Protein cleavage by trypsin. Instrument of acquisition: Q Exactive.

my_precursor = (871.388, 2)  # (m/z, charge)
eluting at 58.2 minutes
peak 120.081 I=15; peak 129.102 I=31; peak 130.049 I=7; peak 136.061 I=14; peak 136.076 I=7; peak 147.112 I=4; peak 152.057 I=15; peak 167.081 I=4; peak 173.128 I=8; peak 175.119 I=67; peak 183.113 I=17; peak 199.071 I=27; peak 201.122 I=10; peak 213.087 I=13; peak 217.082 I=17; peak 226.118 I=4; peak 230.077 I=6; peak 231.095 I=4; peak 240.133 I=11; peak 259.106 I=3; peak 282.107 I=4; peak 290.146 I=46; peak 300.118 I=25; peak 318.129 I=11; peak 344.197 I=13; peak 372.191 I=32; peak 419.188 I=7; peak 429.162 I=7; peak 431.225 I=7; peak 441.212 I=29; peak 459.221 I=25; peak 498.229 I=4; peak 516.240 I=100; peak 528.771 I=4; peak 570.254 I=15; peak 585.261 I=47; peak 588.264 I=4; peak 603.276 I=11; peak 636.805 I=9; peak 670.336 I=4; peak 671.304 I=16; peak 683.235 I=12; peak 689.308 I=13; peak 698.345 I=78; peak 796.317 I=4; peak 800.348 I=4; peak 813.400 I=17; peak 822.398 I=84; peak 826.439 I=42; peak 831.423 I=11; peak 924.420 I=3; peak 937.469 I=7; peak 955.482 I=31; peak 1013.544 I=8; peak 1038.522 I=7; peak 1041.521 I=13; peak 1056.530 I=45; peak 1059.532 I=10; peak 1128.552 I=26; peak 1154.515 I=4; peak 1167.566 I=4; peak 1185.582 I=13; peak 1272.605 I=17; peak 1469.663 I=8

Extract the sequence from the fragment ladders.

The uncharged mass of the precursor at m/z 871.388 (2+) is 1740.761 Da.

y series, read from the C-terminus, starting from water plus a proton (19.018):
y1 175.119: +156.101 = R
y2 290.146: +115.027 = D
y3 419.188: +129.042 = E
y4 516.240: +97.052 = P
y5 683.235: +166.995 = S(+79.97)
y6 796.317: +113.082 = L/I
y7 924.420: +128.103 = K
y9 1154.515: +230.095 = a gap that may be E + T, or M + V (this step gives no order)
Last y ion to MH+: 587.25 = a gap that this step does not resolve

With a proton (1.007) as the starting point, the b ladder from the N-terminus reads:
b2 259.106: +258.099 = maybe E + E
b3 372.191: +113.085 = L/I
b4 459.221: +87.030 = S
b5 588.264: +129.043 = E
b6 689.308: +101.044 = T
b ion 1059.532: +370.224 = a gap that this step does not resolve

Between the cleavages of b 689.308 and y 924.420, by the precursor mass: 129.05 = E

From these steps alone: [gap 258.099]LSETEKLS[+79.9663]PEDR. Mass does not tell L from I, so L stands for either.

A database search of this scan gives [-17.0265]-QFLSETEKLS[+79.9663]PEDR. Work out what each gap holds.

258.099: [-17.0265]-QF, 258.100 by calculation
The peptide's calculated mass is 1740.761 Da.

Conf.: very high
Identified fragments: {"y1+": 175.119, "y2+": 290.146, "y3+": 419.188, "y4+": 516.240, "y5+": 683.235, "y6+": 796.317, "y7+": 924.420, "y9+": 1154.515, "b2+": 259.106, "b3+": 372.191, "b4+": 459.221, "b5+": 588.264, "b6+": 689.308, "b9+": 1059.532, "y4-H2O+": 498.229, "y5-H3PO4+": 585.261, "y6-H3PO4+": 698.345, "y7-H3PO4+": 826.439, "y8-H3PO4+": 955.482, "y9-H3PO4+": 1056.530, "y9-H3PO4++": 528.771, "y10-H3PO4+": 1185.582, "y11-H3PO4+": 1272.605, "y11-H3PO4++": 636.805, "b4-H2O+": 441.212, "b5-H2O+": 570.254, "b6-H2O+": 671.304, "b7-H2O+": 800.348, "b9-H2O+": 1041.521, "b10-H3PO4+": 1128.552, "b13-H3PO4+": 1469.663, "a3+": 344.197, "a4+": 431.225, "parent-H3PO4++": 822.398, "internal LS-CO": 173.128, "internal LS-H2O": 183.113, "internal SE-H2O": 199.071, "internal LS": 201.122, "internal ET-H2O": 213.087, "internal SE": 217.082, "internal ET": 231.095, "internal SET-H2O": 300.118, "internal SET": 318.129, "imm. F": 120.081}